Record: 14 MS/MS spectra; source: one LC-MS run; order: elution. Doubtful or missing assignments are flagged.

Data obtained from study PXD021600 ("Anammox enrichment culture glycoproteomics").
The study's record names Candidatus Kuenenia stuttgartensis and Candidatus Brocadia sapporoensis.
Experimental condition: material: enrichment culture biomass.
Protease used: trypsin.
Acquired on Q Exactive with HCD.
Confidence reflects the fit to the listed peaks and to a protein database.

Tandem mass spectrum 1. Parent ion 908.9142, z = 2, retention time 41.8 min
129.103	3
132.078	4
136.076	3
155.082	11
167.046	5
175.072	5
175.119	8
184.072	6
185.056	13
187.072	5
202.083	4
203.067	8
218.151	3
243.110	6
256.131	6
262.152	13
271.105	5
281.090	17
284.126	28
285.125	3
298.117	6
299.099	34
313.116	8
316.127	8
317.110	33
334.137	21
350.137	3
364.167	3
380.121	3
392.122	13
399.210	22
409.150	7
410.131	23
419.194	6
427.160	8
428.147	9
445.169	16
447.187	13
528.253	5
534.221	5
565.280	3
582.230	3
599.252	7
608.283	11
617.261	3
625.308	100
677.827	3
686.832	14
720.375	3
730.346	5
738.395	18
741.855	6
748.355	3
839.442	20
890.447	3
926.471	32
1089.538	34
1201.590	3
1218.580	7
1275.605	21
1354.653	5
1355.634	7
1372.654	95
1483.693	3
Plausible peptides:
  (+27.99)-SSNQPGEYSTLPEHSR - 70%
  S(+27.99)SNQPGEYSTLPEHSR - 10%
  SS(+27.99)NQPGEYSTLPEHSR - 10%
Localization is not certain.
Protein match: Nitrite oxidoreductase subunit B (narH, Q1PZD5)
Residues: 151-166
Measured neutral mass: 1815.814 Da
Marked peaks for the leading candidate: 136.076 -> Y immonium | 155.082 -> internal PG | 175.072 -> a2 | 175.119 -> y1 | 184.072 -> internal SN-H2O | 185.056 -> b2-H2O | 187.072 -> internal GE | 202.083 -> internal SN | 203.067 -> b2 | 243.110 -> internal NQ | 262.152 -> y2 | 284.126 -> internal PGE | 299.099 -> b3-H2O | 317.110 -> b3 | 350.137 -> internal GEY | 399.210 -> y3 | 427.160 -> b4-H2O | 428.147 -> b4-NH3 | 445.169 -> b4 | 447.187 -> internal PGEY | 528.253 -> y4 | 534.221 -> internal PGEYS | 608.283 -> y5-NH3 | 625.308 -> y5 | 677.827 -> y12-H2O^2+ | 686.832 -> y12^2+ | 720.375 -> y6-H2O | 738.395 -> y6 | 741.855 -> y13-H2O^2+ | 839.442 -> y7 | 926.471 -> y8 | 1089.538 -> y9 | 1218.580 -> y10 | 1275.605 -> y11 | 1354.653 -> y12-H2O | 1355.634 -> y12-NH3 | 1372.654 -> y12 | 1483.693 -> y13-NH3

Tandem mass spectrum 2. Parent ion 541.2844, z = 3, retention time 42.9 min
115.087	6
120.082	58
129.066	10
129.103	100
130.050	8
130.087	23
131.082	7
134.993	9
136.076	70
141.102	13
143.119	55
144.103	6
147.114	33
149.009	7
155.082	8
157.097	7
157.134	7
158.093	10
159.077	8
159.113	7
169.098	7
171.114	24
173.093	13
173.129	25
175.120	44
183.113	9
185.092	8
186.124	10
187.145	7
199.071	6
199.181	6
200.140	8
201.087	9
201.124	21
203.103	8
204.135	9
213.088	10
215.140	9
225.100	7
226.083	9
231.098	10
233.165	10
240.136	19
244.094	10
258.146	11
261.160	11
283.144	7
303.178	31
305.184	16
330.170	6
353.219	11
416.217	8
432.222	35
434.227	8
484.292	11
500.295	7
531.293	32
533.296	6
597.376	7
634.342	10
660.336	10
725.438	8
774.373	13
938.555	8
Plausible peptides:
  EKIFVTENEVEQR at M+1 - 99%
Theoretical neutral mass: 1619.8155 Da
Protein match: Trigger factor (tig, Q1PW16)
Residues: 370-382
Measured neutral mass: 1620.831 Da (M+1 peak)
Marked peaks: 120.082 -> F immonium | 158.093 -> y1-NH3 | 175.120 -> y1 | 240.136 -> b2-H2O | 258.146 -> b2 | 303.178 -> y2 | 330.170 -> internal VTE | 353.219 -> b3-H2O | 432.222 -> y3 | 500.295 -> b4-H2O | 531.293 -> y4 | 660.336 -> y5 | 774.373 -> y6

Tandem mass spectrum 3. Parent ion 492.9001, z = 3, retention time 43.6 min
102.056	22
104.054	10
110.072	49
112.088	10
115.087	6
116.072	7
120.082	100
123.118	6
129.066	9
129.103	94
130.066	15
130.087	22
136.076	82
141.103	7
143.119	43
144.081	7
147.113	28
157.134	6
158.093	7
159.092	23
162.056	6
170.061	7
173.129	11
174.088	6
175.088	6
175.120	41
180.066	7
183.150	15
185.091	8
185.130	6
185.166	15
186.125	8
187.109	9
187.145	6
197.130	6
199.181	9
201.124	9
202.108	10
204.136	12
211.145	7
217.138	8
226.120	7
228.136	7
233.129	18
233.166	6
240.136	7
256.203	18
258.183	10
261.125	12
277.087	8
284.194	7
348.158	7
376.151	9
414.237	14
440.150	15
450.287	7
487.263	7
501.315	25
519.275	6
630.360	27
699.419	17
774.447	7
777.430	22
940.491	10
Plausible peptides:
  M(+15.99)EYPYFESR(+14.02)PK - 60%
  anything else - 40%
Measured neutral mass: 1475.678 Da
Marked peaks: 102.056 -> E immonium | 104.054 -> M immonium | 120.082 -> F immonium | 129.103 -> y1-H2O | 130.087 -> y1-NH3 | 136.076 -> Y immonium | 147.113 -> y1 | 277.087 -> b2 | 376.151 -> b3-CH4SO | 440.150 -> b3 | 501.315 -> y4 | 519.275 -> y8^2+ | 630.360 -> y5 | 777.430 -> y6 | 940.491 -> y7

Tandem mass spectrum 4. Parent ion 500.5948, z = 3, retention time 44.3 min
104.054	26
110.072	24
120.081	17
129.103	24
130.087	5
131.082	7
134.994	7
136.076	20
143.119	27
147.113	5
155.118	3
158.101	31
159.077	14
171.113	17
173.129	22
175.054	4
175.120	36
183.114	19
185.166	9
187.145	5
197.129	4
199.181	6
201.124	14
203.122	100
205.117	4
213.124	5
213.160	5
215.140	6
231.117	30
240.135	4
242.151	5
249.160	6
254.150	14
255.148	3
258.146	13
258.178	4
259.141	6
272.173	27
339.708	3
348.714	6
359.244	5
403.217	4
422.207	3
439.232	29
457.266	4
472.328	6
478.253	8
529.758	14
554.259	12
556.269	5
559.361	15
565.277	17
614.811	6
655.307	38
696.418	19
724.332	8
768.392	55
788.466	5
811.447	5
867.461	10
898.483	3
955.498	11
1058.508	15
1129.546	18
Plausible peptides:
  ISAVACGSDHSLAIR - 99%
Theoretical neutral mass: 1498.7562 Da
Mass error: +4.2 ppm
Measured neutral mass: 1498.763 Da
Marked peaks: 110.072 -> H immonium | 173.129 -> a2 | 175.120 -> y1 | 183.114 -> b2-H2O | 201.124 -> b2 | 240.135 -> internal SAV-H2O | 242.151 -> internal AVA | 254.150 -> b3-H2O | 258.146 -> internal SAV | 339.708 -> y6-H2O^2+ | 348.714 -> y6^2+ | 359.244 -> y3 | 472.328 -> y4 | 478.253 -> y9^2+ | 529.758 -> y10^2+ | 556.269 -> y11-H2O^2+ | 559.361 -> y5 | 565.277 -> y11^2+ | 614.811 -> y12^2+ | 696.418 -> y6 | 811.447 -> y7 | 898.483 -> y8 | 955.498 -> y9 | 1058.508 -> y10 | 1129.546 -> y11

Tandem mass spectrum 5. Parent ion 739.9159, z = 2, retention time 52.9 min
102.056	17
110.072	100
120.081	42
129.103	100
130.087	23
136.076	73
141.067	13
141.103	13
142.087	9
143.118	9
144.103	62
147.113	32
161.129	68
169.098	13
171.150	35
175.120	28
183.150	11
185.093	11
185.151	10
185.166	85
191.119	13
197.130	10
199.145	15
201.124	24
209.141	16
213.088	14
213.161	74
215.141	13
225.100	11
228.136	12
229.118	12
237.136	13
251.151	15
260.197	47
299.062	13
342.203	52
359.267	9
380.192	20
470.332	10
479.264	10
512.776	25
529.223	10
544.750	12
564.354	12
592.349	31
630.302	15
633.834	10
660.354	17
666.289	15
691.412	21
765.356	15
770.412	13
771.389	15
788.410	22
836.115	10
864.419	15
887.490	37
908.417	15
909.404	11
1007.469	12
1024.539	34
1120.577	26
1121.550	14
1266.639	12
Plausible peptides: no peptide assigned
Measured neutral mass: 1477.817 Da

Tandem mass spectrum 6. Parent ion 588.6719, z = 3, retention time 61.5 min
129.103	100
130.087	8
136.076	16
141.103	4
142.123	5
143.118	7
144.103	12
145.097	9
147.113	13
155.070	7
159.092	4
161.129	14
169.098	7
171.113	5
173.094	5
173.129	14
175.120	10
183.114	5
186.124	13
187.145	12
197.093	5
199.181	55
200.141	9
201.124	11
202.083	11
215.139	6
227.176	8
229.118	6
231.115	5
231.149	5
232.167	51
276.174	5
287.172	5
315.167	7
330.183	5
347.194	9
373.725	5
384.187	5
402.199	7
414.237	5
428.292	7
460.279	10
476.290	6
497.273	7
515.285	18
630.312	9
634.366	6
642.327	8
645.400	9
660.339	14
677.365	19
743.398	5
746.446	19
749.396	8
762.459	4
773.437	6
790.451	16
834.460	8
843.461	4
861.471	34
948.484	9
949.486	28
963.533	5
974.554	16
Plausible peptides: no reliable match
Measured neutral mass: 1762.994 Da

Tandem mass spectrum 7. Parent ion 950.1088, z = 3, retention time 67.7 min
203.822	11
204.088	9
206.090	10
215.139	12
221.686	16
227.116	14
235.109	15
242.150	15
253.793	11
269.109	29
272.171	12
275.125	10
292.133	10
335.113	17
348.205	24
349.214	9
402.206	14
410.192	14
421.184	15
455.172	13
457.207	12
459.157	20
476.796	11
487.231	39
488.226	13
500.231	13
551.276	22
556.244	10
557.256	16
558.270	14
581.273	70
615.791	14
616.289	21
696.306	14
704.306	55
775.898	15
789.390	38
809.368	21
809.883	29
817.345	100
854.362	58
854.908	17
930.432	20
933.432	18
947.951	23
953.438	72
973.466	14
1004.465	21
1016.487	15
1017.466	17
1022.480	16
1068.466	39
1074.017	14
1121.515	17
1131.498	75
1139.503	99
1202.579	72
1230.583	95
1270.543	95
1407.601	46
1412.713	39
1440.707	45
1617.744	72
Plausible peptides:
  SRQDASGDLSNVPIHMADVGTDNYER at M+1 - 99%
Theoretical neutral mass: 2846.2889 Da
Measured neutral mass: 2847.305 Da (M+1 peak)
Marked peaks: 227.116 -> b2-NH3 | 235.109 -> b4-H2O^2+ | 269.109 -> internal HM | 348.205 -> internal PIH | 455.172 -> internal HMAD | 457.207 -> b9-NH3^2+ | 487.231 -> b4 | 500.231 -> b10-H2O^2+ | 557.256 -> b11-H2O^2+ | 558.270 -> b5 | 581.273 -> y4 | 615.791 -> b12^2+ | 616.289 -> b12^2+ iso1 | 696.306 -> y5 | 704.306 -> y12^2+ | 789.390 -> b15^2+ | 809.368 -> y14^2+ | 817.345 -> b8 | 854.362 -> y7 | 854.908 -> b16^2+ | 930.432 -> b9 | 947.951 -> b18^2+ | 953.438 -> y8 | 1017.466 -> b10 | 1068.466 -> y9 | 1131.498 -> b11 | 1139.503 -> y10 | 1202.579 -> a12 | 1230.583 -> b12 | 1270.543 -> y11 | 1407.601 -> y12 | 1412.713 -> a14 | 1440.707 -> b14 | 1617.744 -> y14

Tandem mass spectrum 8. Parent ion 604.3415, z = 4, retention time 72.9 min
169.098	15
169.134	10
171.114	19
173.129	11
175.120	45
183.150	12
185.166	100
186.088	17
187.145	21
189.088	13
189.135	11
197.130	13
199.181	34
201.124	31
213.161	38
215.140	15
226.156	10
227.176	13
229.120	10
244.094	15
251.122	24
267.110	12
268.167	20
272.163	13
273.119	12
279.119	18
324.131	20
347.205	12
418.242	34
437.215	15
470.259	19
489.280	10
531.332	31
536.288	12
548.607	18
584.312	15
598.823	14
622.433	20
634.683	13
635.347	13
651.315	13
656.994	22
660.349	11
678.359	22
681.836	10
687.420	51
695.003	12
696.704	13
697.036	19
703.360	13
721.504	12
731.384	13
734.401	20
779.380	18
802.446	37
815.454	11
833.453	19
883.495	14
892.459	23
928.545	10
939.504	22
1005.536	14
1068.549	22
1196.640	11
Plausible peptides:
  VLLGEHVDQLIKEHDGVIATAR at M+1 - 99%
Theoretical neutral mass: 2412.3125 Da
Protein match: Hemerythrin-like domain-containing protein (KsCSTR_01370, Q1PV08)
Residues: 64-85
Measured neutral mass: 2413.337 Da (M+1 peak)
Marked peaks: 171.114 -> internal LG | 175.120 -> y1 | 185.166 -> a2 | 199.181 -> internal LL-CO | 213.161 -> b2 | 227.176 -> internal LL | 244.094 -> internal DQ | 267.110 -> internal EH | 324.131 -> internal GEH | 347.205 -> y3 | 418.242 -> y4 | 437.215 -> internal LGEH | 470.259 -> y9^2+ | 531.332 -> y5 | 598.823 -> y11^2+ | 634.683 -> y17^3+ | 687.420 -> y7 | 696.704 -> y19^3+ | 697.036 -> y19^3+ iso1 | 734.401 -> y20^3+ | 802.446 -> y8 | 833.453 -> y15^2+ | 939.504 -> y9 | 1068.549 -> y10 | 1196.640 -> y11

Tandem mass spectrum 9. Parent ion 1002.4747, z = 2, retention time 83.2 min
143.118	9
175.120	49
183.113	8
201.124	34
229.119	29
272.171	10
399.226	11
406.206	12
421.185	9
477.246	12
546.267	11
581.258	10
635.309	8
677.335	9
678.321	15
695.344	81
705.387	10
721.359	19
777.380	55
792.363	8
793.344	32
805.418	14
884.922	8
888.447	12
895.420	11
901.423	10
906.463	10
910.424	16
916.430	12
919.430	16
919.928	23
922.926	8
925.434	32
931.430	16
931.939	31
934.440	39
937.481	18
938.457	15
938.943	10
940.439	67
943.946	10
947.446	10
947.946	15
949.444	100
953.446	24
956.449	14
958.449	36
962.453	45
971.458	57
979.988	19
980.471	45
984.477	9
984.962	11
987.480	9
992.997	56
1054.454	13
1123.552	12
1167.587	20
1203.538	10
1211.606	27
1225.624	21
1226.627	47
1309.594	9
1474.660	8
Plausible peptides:
  EVIGLQDGFTTGLASAGSSR, carrying a calcium ion in place of two protons (+37.947 Da) at an undetermined site - 40%
  anything else - 60%
Measured neutral mass: 2002.935 Da
Marked peaks: 175.120 -> y1 | 201.124 -> a2 | 229.119 -> b2 | 399.226 -> b4 | 406.206 -> y4 | 477.246 -> y5 | 546.267 -> y6-H2O | 635.309 -> y7 | 793.344 -> b7 | 805.418 -> y9 | 906.463 -> y10 | 1211.606 -> y13

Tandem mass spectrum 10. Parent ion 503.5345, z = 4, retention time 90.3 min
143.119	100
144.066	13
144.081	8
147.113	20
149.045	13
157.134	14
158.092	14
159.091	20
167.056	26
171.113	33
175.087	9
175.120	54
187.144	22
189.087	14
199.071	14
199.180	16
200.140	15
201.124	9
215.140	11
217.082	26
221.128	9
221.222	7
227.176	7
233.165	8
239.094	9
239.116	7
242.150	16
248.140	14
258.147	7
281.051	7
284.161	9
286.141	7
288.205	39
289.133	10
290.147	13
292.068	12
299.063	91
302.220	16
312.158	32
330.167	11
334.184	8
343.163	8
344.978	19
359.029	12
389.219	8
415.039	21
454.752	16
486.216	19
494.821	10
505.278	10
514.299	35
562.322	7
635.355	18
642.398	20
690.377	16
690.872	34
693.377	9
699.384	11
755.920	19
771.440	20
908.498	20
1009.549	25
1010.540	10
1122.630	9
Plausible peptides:
  AVDTLIQFLTHEKPEIR at M+1 - 99%
Theoretical neutral mass: 2009.0946 Da
Measured neutral mass: 2010.109 Da (M+1 peak)
Marked peaks: 143.119 -> a2 | 158.092 -> y1-NH3 | 171.113 -> b2 | 175.120 -> y1 | 187.144 -> internal TL-CO | 189.087 -> internal DT-CO | 199.071 -> internal DT-H2O | 199.180 -> internal LI-CO | 215.140 -> internal TL | 217.082 -> internal DT | 227.176 -> internal LI | 239.116 -> internal TH | 242.150 -> internal IQ | 258.147 -> a3 | 286.141 -> b3 | 288.205 -> y2 | 312.158 -> internal DTL-H2O | 330.167 -> internal DTL | 389.219 -> internal IQF | 454.752 -> y7^2+ | 505.278 -> y8^2+ | 514.299 -> y4 | 635.355 -> y10^2+ | 642.398 -> y5 | 690.377 -> y11-H2O^2+ | 690.872 -> y11-NH3^2+ | 699.384 -> y11^2+ | 755.920 -> y12^2+ | 771.440 -> y6 | 908.498 -> y7 | 1009.549 -> y8 | 1122.630 -> y9

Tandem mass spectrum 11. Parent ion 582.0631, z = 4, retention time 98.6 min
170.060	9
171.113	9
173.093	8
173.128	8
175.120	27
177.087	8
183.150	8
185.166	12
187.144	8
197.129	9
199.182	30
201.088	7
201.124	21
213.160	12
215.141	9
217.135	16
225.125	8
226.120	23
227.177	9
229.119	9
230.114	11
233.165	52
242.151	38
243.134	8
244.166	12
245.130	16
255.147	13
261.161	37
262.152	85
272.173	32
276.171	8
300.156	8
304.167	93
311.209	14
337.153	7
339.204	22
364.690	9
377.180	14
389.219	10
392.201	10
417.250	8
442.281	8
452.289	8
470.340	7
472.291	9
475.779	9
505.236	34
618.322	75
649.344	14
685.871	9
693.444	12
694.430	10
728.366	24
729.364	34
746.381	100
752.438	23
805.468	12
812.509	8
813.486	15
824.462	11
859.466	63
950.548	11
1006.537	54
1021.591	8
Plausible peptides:
  GVIQSAAELSGGYAAHN(+0.98)LLSLPR - 80%
  anything else - 20%
Measured neutral mass: 2324.223 Da
Marked peaks: 175.120 -> y1 | 255.147 -> y2-NH3 | 272.173 -> y2 | 472.291 -> y4 | 475.779 -> y8^2+ | 813.486 -> y7 | 950.548 -> y8 | 1021.591 -> y9

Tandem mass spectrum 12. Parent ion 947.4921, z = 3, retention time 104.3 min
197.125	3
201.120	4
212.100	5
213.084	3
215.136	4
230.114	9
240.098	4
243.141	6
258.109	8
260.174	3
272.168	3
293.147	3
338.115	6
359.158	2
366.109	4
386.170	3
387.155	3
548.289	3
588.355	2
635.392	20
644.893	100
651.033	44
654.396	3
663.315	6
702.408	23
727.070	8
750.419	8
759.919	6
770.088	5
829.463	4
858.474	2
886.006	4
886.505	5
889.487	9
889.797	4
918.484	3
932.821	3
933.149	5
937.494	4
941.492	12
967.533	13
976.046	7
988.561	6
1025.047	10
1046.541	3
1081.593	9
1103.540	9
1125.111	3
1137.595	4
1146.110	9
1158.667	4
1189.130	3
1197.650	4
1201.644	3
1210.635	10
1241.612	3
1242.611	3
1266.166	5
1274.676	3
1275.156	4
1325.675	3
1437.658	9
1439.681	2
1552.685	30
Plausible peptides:
  SSTQEELDYLRDDLGLVRDYLVAR(+14.02) - 40%
  anything else - 60%
Measured neutral mass: 2839.454 Da
Marked peaks: 230.114 -> internal TQ | 258.109 -> b3-H2O | 260.174 -> y2 | 359.158 -> internal TQE | 386.170 -> b4-H2O | 387.155 -> b4-NH3 | 548.289 -> internal DYLR | 588.355 -> y10^2+ | 635.392 -> y5 | 644.893 -> y11^2+ | 702.408 -> y12^2+ | 750.419 -> y6 | 759.919 -> y13^2+ | 829.463 -> y14-NH3^2+ | 886.006 -> y15-NH3^2+ | 886.505 -> y15-NH3^2+ iso1 | 889.487 -> y7-NH3 | 918.484 -> y23^3+ | 941.492 -> parent-H2O^3+ | 967.533 -> y16-NH3^2+ | 976.046 -> y16^2+ | 988.561 -> y8-NH3 | 1025.047 -> y17-NH3^2+ | 1081.593 -> y18-NH3^2+ | 1103.540 -> b19^2+ | 1146.110 -> y19-NH3^2+ | 1158.667 -> y10-NH3 | 1210.635 -> y20-NH3^2+ | 1241.612 -> b21^2+ | 1437.658 -> b12 | 1552.685 -> b13

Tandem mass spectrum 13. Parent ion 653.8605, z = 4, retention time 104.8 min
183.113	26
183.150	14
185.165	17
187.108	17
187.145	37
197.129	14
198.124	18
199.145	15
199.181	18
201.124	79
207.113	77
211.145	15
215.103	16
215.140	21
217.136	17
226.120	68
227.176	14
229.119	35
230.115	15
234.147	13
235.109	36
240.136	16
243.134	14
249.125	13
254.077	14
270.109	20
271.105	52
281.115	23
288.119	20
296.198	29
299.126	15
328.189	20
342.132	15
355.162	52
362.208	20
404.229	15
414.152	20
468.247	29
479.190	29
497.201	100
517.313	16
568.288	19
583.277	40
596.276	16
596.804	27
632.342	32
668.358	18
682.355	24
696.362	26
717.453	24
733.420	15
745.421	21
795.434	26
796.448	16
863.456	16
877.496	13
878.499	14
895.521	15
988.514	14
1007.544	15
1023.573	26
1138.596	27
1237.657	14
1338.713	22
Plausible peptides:
  ISIPQEIDVLLFGGHGLVKVPEN(+0.98)H - 80%
  anything else - 20%
Measured neutral mass: 2611.413 Da
Marked peaks: 183.113 -> b2-H2O | 201.124 -> b2 | 254.077 -> y2-NH3 | 271.105 -> y2 | 296.198 -> b3-H2O | 328.189 -> internal IDV | 342.132 -> internal PEN(+0.98) | 355.162 -> internal PQE | 468.247 -> internal IPQE | 479.190 -> y4-H2O | 497.201 -> y4 | 583.277 -> internal PQEID | 596.276 -> y5 | 668.358 -> b6 | 696.362 -> y13^2+

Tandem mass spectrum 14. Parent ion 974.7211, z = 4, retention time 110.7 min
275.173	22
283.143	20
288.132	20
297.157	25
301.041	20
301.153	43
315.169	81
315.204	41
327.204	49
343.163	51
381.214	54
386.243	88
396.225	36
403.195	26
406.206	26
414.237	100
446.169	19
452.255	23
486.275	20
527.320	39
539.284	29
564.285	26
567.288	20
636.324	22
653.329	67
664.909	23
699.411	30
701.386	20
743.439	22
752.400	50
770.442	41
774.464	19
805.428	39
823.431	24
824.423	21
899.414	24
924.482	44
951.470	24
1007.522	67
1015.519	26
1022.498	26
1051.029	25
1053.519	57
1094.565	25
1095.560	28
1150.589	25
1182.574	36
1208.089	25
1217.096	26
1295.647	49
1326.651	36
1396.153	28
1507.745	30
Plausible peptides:
  VGSISSLFTQGTLEATNNEFDFAIQGN(+0.98)GFFVLNGGDK - 35%
  VGSISSLFTQGTLEATNN(+0.98)EFDFAIQGNGFFVLNGGDK - 5%
  VGSISSLFTQGTLEATN(+0.98)NEFDFAIQGNGFFVLNGGDK - 5%
  anything else - 55%
Measured neutral mass: 3894.855 Da
Marked peaks for the leading candidate: 301.153 -> y3-H2O | 1053.519 -> y10